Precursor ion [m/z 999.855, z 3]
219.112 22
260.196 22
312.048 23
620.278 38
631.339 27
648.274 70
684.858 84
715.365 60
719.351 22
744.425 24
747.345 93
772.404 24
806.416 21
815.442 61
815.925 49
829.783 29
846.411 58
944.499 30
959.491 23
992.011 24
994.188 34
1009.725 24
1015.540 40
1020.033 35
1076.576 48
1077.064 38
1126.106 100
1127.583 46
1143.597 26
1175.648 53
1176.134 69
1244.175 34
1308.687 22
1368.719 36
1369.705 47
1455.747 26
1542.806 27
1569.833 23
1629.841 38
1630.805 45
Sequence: AFYEHVVIARQDISPQQAEALNEQLK
Chance of being right: 99%
Modified residues: none | Elemental formula: C133H209N37O42 | Theoretical neutral mass: 2996.5356 Da | Backbone bonds with an ion: 16 of 25 | Taxon: Caulobacter vibrioides | Neutral mass: 2996.543 Da
Assignments:
y2	260.196
y5	631.339
y6	744.425
y8	944.499
y9	1015.540
y10	1143.597
y12	1368.719
y12^2	684.858
y13	1455.747
y18^2	1020.033
y19^2	1076.576
y20^2	1126.106
y21^2	1175.648
y22^2	1244.175
y23^2	1308.687
b2	219.112
b5	648.274
b6	747.345
b7	846.411
b8	959.491
b12^2	715.365
b13	1542.806
b14	1629.841
b17^2	992.011
b20^2	1127.583
b24^2	1369.705
b14-18^2	806.416
a5	620.278
a6	719.351
precursor-17^3	994.188

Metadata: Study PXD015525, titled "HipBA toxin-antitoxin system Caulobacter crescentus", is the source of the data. Sample from Caulobacter vibrioides NA1000. Sample details: strain: NA1000; material: cells; genotype: wild type; time: exponential phase; medium: PYE; extract: SCX fraction, IMAC phosphopeptide enrichment. The proteins underwent trypsin digestion. Mass spectrometer: Q Exactive. Fragmentation method: HCD.